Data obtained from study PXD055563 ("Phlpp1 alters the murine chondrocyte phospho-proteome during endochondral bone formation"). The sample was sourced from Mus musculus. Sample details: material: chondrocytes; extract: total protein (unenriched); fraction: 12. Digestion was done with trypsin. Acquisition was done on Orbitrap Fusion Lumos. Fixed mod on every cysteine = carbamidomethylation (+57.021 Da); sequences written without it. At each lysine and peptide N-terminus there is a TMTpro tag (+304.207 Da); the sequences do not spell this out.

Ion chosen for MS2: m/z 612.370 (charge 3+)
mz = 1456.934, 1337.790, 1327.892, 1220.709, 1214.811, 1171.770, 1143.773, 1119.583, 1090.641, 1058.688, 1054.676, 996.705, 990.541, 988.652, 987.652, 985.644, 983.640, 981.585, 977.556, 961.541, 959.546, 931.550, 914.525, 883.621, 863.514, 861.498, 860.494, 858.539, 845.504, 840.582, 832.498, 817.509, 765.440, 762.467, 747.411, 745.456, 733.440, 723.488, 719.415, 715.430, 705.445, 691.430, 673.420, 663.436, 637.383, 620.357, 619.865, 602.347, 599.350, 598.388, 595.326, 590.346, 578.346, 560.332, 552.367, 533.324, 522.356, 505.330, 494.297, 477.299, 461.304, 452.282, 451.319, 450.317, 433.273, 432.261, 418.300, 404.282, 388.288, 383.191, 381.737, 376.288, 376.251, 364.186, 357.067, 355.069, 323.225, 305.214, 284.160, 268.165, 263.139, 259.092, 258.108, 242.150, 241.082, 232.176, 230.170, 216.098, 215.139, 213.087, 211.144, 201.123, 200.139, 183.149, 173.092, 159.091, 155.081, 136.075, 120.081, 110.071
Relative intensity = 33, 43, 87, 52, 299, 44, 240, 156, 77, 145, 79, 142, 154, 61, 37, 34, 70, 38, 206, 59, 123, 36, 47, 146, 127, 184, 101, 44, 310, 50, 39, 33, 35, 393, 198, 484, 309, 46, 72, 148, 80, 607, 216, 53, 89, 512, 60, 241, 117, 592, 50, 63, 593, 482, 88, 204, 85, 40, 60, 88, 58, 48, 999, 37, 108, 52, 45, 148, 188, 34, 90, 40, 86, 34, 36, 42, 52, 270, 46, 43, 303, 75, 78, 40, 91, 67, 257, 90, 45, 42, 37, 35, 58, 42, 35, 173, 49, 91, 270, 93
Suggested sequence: ATTLATNIFFK (prob. 99%)
Backbone bonds with an ion: 10 of 10 | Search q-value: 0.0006 | Measured neutral mass: 1834.088 Da | Order not fixed by the main ion series: none
Annotated peaks: y1 = 451.32; y2 = 598.39; y3 = 745.46; y4 = 858.54; b1 = 376.25; b2 = 477.30; b3 = 578.35; b4 = 691.43; b5 = 762.47; b6 = 863.51; b7 = 977.56; b8 = 1090.64; b3-H2O = 560.33; b4-H2O = 673.42; b6-H2O = 845.50; b7-H2O = 959.55; a4 = 663.44; int. AT-H2O = 155.08; int. AT = 173.09; int. TL = 215.14; int. TN = 216.10; imm. F = 120.08; intact tag = 305.21